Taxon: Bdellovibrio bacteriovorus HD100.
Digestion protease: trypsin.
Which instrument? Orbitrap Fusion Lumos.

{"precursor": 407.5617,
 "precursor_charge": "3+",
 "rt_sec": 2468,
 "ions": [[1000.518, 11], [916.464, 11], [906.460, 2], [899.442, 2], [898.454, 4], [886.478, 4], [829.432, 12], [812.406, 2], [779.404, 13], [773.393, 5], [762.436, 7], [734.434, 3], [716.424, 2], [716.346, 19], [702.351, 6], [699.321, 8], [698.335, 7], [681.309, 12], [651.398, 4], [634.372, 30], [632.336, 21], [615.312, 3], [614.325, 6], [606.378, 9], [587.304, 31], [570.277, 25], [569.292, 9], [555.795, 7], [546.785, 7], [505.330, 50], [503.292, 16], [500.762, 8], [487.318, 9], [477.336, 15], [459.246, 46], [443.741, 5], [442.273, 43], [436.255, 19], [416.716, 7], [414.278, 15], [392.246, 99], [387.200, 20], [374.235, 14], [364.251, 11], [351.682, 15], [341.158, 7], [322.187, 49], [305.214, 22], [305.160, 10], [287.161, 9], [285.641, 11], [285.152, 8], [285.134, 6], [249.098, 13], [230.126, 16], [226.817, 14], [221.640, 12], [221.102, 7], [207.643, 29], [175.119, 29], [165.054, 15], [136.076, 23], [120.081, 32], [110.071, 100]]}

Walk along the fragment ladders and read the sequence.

The precursor, m/z 407.5617 with charge state 3+, has neutral mass 1219.663 Da.

y ladder as read from the C-terminus, with water plus a proton (19.018) as the base:
y1 175.119: +156.101 = R
y2 322.187: +147.068 = F
y3 459.246: +137.059 = H
y4 587.304: +128.058 = Q
y5 716.346: +129.042 = E
y6 829.432: +113.086 = L/I
How far from the last y ion to MH+? 391.24 = S with the terminal +304.21

b ladder from the N-terminus, baseline proton = 1.007:
b1 392.246: +391.239 = S with the terminal +304.21
b2 505.330: +113.084 = L/I
b3 634.372: +129.042 = E
b4 762.436: +128.064 = Q
From the end of the b ladder to the whole peptide (MH+, less water): 440.22 = a gap of unknown composition

Peptide matched to the spectrum: [TMTpro]-SLEQHFR, computed mass 1219.663 Da. The ladders do not distinguish L from I.

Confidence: 99%
Annotation: immonium H (110.071), immonium F (120.081), y1 (175.119), y3(2+) (230.126), internal HF (285.134), y4-NH3(2+) (285.641), y2-NH3 (305.160), tag ion (305.214), y2 (322.187), a1 (364.251), b1 (392.246), y3 (459.246), a2 (477.336), b2-H2O (487.318), b2 (505.330), y4-H2O (569.292), y4-NH3 (570.277), y4 (587.304), a3 (606.378), b3 (634.372), y5-H2O (698.335), y5-NH3 (699.321), y5 (716.346), a4 (734.434), b4 (762.436), y6-NH3 (812.406), y6 (829.432)
Likely co-fragmented peptide: [TMTpro]-MHEALNHHVAY (4+, m/z 407.21): b3 (702.351), b4 (773.393), b5 (886.478), b6 (1000.518)